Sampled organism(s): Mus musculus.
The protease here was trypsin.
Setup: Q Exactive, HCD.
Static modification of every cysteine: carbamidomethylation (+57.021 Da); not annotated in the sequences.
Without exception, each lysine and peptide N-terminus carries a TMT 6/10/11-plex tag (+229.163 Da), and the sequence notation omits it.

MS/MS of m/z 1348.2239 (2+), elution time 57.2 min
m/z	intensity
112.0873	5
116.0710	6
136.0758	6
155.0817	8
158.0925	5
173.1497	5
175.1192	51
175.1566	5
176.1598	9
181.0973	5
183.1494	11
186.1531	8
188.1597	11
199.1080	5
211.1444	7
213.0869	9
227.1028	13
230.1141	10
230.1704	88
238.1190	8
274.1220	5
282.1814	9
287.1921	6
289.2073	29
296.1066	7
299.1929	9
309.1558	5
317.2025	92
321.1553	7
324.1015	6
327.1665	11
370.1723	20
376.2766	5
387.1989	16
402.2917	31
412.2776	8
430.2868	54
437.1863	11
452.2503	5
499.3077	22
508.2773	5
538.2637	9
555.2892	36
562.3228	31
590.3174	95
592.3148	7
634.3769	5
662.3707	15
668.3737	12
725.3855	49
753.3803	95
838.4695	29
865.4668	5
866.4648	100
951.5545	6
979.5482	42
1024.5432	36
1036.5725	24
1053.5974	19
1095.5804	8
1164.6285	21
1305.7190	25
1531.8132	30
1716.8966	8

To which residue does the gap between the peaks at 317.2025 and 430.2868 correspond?
The peaks are 113.0843 apart, matching leucine or isoleucine (L/I) with residue mass 113.0841.

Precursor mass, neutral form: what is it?
A neutral mass of 2694.433 Da follows from (m/z − 1.00728) × 2.

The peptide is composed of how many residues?
It has 23 residues.

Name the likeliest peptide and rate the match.
SICYLLGQPEPLAPGTTLPAPDR - near certain

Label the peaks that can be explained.
112.0873 imm(R-NH3), 136.0758 imm(Y), 155.0817 int. PG, 158.0925 y(1)-NH3, 175.1192 y(1), 183.1494 int. PL-CO, 199.1080 int. PE-CO, 211.1444 int. PL, 213.0869 int. PD, 227.1028 int. PE, 230.1704 cleaved tag, 274.1220 int. IC, 282.1814 int. PLA, 289.2073 a(1), 296.1066 int. CY-CO, 317.2025 b(1), 324.1015 int. CY, 327.1665 int. APGT, 370.1723 y(3)-NH3, 387.1989 y(3), 402.2917 a(2), 412.2776 b(2)-H2O, 430.2868 b(2), 437.1863 int. ICY, 508.2773 int. PEPLA, 538.2637 y(5)-NH3, 555.2892 y(5), 562.3228 a(3), 590.3174 b(3), 668.3737 y(6), 725.3855 a(4), 753.3803 b(4), 838.4695 a(5), 866.4648 b(5), 951.5545 a(6), 979.5482 b(6), 1024.5432 y(10), 1036.5725 b(7), 1095.5804 y(11), 1164.6285 b(8), 1305.7190 y(13), 1531.8132 y(15), 1716.8966 y(17)

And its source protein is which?
E3 ubiquitin-protein ligase RNF123 (Rnf123, Q5XPI3), residues 1185 to 1207.

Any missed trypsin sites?
No missed sites.

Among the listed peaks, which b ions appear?
b1, b2, b3, b4, b5, b6, b7 and b8.